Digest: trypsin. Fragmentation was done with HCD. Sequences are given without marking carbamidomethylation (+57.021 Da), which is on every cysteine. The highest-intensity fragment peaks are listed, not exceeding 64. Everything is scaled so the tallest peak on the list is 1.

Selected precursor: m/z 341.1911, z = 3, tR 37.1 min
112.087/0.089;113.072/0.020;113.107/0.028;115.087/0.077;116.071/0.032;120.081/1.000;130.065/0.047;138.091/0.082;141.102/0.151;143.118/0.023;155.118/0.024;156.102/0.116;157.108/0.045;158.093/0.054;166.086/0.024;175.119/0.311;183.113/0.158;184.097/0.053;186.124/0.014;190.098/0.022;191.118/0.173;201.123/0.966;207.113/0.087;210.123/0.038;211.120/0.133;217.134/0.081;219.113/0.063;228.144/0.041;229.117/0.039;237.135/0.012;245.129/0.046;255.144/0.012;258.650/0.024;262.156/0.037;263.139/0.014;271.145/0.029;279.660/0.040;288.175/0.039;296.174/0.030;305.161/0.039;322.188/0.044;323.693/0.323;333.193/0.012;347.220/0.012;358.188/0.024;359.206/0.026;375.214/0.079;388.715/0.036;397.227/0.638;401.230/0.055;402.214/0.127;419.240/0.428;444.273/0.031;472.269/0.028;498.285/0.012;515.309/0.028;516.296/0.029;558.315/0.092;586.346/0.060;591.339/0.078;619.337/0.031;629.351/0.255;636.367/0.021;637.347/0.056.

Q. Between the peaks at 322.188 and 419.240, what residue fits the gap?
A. The residue mass of proline (P) is 97.053, which matches the gap of 97.052.

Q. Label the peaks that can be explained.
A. 175.119 -> y1 +R | 322.188 -> y2 +F | 419.240 -> y3 +P | 210.123 -> y3^2 | 288.175 -> y4^2 +R | 323.693 -> y5^2 +A | 397.227 -> y6^2 +F | 229.117 -> b2 +DL | 157.108 -> y1-H2O | 158.093 -> y1-NH3 | 305.161 -> y2-NH3 | 401.230 -> y3-H2O | 402.214 -> y3-NH3 | 558.315 -> y4-NH3 | 279.660 -> y4-NH3^2 | 629.351 -> y5-NH3 | 388.715 -> y6-NH3^2 | 201.123 -> a2 | 191.118 -> internal FA-CO | 217.134 -> internal PF-CO | 219.113 -> internal FA | 228.144 -> internal AR | 245.129 -> internal PF | 375.214 -> internal FAR | 472.269 -> internal FARP | 112.087 -> imm(R-NH3) | 120.081 -> imm(F)

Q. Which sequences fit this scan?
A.
- DLFARPFR 0.99

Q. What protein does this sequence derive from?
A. Large ribosomal subunit protein eL21z/eL21y (RPL21A, Q43291), residues 13 to 20 (not unique: other genes encoding it, 5).

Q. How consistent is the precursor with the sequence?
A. The calculated m/z is 341.1908, so the error is +0.9 ppm.